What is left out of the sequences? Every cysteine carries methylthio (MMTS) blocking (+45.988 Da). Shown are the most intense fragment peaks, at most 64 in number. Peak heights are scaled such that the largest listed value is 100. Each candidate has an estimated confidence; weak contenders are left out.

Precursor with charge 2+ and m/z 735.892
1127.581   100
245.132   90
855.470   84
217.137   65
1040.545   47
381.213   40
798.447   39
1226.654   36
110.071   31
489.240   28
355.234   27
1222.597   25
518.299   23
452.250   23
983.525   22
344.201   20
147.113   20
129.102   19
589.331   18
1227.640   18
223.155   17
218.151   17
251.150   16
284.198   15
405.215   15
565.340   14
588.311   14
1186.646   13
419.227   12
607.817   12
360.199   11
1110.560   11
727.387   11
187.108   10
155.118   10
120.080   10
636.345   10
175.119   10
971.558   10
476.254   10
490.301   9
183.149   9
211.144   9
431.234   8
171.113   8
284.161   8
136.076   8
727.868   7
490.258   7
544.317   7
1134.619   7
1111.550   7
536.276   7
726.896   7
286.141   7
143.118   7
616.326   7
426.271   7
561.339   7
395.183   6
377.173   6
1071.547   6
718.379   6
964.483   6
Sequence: MLVSGQGPLVENAR [almost certain, 99%]
Explained intensity: 54% | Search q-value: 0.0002 | Protein: Haloacid dehalogenase like hydrolase domain containing 5 (Hdhd5, D3ZQB6) | Position in protein: 176-189 | Precursor neutral mass: 1469.769 Da
Ion assignments: 175.119 y1 +R; 360.199 y3 +NA; 489.240 y4 +E; 588.311 y5 +V; 798.447 y7 +PL; 855.470 y8 +G; 983.525 y9 +Q; 1040.545 y10 +G; 1127.581 y11 +S; 1226.654 y12 +V; 245.132 b2 +ML; 344.201 b3 +V; 431.234 b4 +S; 419.227 y8-H2O 2+; 1110.560 y11-NH3; 217.137 a2; 726.896 precursor-H2O 2+; 727.387 precursor-NH3 2+; 183.149 int(PL-CO); 187.108 int(VS); 211.144 int(PL)

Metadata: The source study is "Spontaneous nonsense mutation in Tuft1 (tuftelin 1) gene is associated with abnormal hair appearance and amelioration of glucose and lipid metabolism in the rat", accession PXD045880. Taxonomy: Rattus norvegicus. Sample details: strain: BXH6 recombinant inbred; material: liver; genotype: Tuft1 nonsense mutant. The protease here was trypsin. Instrument: Orbitrap Exploris 480, HCD.